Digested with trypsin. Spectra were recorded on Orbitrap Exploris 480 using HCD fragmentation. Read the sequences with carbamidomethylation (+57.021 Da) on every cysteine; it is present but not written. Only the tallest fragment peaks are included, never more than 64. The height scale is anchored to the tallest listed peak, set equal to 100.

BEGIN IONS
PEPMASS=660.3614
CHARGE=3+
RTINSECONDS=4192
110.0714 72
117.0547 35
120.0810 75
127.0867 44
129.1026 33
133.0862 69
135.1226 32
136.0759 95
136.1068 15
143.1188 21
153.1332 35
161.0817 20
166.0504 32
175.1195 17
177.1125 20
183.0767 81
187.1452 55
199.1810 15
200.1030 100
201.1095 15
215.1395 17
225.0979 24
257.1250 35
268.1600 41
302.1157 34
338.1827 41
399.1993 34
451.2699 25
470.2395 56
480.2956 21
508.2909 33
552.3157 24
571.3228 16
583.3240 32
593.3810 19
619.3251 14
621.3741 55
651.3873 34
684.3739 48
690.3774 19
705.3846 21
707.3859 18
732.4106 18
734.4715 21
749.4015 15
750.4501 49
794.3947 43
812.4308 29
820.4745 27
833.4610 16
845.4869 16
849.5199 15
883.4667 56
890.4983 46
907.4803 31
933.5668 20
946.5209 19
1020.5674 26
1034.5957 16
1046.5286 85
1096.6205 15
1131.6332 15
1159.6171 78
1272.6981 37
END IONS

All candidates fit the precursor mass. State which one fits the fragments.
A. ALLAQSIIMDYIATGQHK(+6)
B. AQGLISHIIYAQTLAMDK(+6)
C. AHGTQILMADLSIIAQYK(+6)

B = AQGLISHIIYAQTLAMDK(+6). The matched b and y ions number 1 for A, 18 for B and 1 for C.

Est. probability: 0.99
Marked peaks: y1 at 153.1332 | y2 at 268.1600 | y3 at 399.1993 | y4 at 470.2395 | y5 at 583.3240 | y6 at 684.3739 | y7 at 812.4308 | y8 at 883.4667 | y9 at 1046.5286 | y10 at 1159.6171 | y11 at 1272.6981 | y12++ at 705.3846 | y16++ at 890.4983 | b2 at 200.1030 | b3 at 257.1250 | b7 at 707.3859 | b8 at 820.4745 | b10 at 1096.6205 | y1-H2O at 135.1226 | y1-NH3 at 136.1068 | b2-NH3 at 183.0767 | b6-H2O at 552.3157 | b13-NH3++ at 690.3774 | internal-TL-CO at 187.1452 | internal-TL at 215.1395 | internal-SH at 225.0979 | internal-ISH at 338.1827 | internal-LISH at 451.2699 | immonium H at 110.0714 | immonium Y at 136.0759